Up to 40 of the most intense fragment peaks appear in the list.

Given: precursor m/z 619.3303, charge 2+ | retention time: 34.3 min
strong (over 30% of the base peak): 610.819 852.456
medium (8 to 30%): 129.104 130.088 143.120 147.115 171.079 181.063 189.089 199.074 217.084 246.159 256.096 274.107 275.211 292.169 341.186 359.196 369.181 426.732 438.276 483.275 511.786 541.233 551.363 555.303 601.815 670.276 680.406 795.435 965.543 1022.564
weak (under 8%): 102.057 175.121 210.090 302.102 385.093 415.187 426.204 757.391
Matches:
* VIMHDAPIDAR - 90%
Calculated mass: 1236.6285 Da
Error: +14.2 ppm
Explained intensity: 19%
Cleavages seen: 3 of 10
Peaks accounted for: 610.82 is precursor-NH3²⁺, 246.16 is y2, 175.12 is y1, 757.39 is y7

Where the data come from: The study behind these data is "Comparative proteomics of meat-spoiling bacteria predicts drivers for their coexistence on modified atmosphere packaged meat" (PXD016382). Conditions of this sample: material: bacterial cells; medium: meat simulation medium; time: exponential growth phase. The protease here was trypsin. Fragmentation by HCD; spectra measured on Q Exactive HF-X.